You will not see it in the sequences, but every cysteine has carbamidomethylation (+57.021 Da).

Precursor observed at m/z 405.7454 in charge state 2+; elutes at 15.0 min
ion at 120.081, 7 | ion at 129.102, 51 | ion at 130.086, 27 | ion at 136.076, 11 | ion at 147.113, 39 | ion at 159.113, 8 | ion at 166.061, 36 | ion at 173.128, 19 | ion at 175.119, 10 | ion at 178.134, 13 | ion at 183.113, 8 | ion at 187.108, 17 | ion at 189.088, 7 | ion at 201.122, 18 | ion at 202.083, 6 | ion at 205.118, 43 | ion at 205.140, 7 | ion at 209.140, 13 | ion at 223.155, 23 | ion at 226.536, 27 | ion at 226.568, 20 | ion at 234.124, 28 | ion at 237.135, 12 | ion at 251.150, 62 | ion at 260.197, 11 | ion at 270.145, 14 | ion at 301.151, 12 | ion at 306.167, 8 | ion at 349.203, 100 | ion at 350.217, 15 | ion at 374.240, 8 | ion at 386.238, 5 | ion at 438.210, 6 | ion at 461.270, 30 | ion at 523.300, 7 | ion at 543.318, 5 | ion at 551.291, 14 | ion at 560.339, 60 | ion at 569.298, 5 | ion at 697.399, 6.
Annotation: y1 (147.113), y2 (260.197), y3 (374.240), y4 (461.270), y5 (560.339), y6 (697.399), y6^2 (349.203), b2 (251.150), b3 (350.217), b5 (551.291), y1-H2O (129.102), y1-NH3 (130.086), y5-NH3 (543.318), a2 (223.155), a5 (523.300), internal VS-CO (159.113), internal VS (187.108), internal SN (202.083), internal HV-CO (209.140), internal HV (237.135), internal VSN (301.151), internal HVSN (438.210)
Proposed sequence: LHVSNLK - 99%
Mods: none | Elemental formula: C36H63N11O10 | Mass error: +0.4 ppm | Bond coverage: 6 of 6 | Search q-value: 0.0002 | Protein: SGNH hydrolase-type esterase domain-containing protein (FOMPIDRAFT_1157607, S8EH10) | Location: 63-69 | Stretches of unproven order: none

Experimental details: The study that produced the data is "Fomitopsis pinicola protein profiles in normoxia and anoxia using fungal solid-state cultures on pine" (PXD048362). The biological source of the sample is Fomitopsis pinicola. Digestion: trypsin. Instrument of acquisition: Orbitrap Exploris 480.